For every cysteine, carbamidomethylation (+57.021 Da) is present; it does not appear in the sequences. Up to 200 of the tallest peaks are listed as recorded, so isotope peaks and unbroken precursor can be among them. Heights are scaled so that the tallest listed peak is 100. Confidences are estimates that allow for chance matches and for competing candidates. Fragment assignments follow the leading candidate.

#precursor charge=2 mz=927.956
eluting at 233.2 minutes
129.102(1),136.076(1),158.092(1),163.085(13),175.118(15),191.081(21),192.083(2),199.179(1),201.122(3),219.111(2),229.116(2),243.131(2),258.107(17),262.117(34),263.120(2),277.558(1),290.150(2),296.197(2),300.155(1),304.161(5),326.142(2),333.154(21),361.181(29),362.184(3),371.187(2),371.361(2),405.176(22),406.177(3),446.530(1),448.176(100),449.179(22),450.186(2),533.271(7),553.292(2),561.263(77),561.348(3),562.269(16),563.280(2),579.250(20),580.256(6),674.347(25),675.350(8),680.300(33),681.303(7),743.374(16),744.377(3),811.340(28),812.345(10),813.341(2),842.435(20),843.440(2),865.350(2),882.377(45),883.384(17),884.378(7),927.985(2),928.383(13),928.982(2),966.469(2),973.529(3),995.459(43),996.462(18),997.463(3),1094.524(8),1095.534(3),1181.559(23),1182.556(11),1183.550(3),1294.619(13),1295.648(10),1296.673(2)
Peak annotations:
y_1 +R	175.118
y_2 +E	304.161
y_3 +G	361.181
y_5 +MS	579.250
y_6 +T	680.300
y_7 +M	811.340
y_8 +A	882.377
y_9 +L	995.459
y_10 +V	1094.524
y_11 +S	1181.559
b_1 +(+43.01)-F	191.081
b_2 +A	262.117
b_3 +A	333.154
b_4 +D	448.176
b_5 +I	561.263
b_6 +I	674.347
b_9 +SVL	973.529
y_1-NH3	158.092
y_8-NH3	865.350
b_7-H2O	743.374
b_8-H2O	842.435
a_1	163.085
a_5	533.271
IS internal	201.122
DI internal	229.116
AAD internal	258.107
ADI internal	300.155
AADI internal	371.187
b_1 isotope	192.083
b_2 isotope	263.120
y_3 isotope	362.184
b_4 isotope	449.179
b_4 2nd isotope	450.186
b_5 isotope	562.269
y_5 isotope	580.256
b_6 isotope	675.350
y_6 isotope	681.303
b_7-H2O isotope	744.377
y_7 isotope	812.345
y_7 2nd isotope	813.341
b_8-H2O isotope	843.440
y_8 isotope	883.384
y_9 isotope	996.462
y_9 2nd isotope	997.463
y_10 isotope	1095.534
y_11 isotope	1182.556
y_11 2nd isotope	1183.550
Ranking:
* (+43.01)-FAADIISVLAMTMSGER [99%]
Monoisotopic mass: 1853.9016 Da
Explained intensity: 88%
Cleavages seen: 15 of 16
Source protein: 26S proteasome non-ATPase regulatory subunit 2 (PSMD2, Q13200)
Location: 121-137
Observed mass: 1853.897 Da

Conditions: Source species: Homo sapiens. The study asks whether the DNA methyltransferase inhibitor decitabine (5-aza-2'-deoxycytidine) induces presentation of new HLA peptides, especially from cancer/testis antigens, in three human glioblastoma cell lines. HLA peptidomes of treated and untreated cells were analysed by LC-MS/MS alongside transcriptomes and proteomes. The fragments were produced by HCD.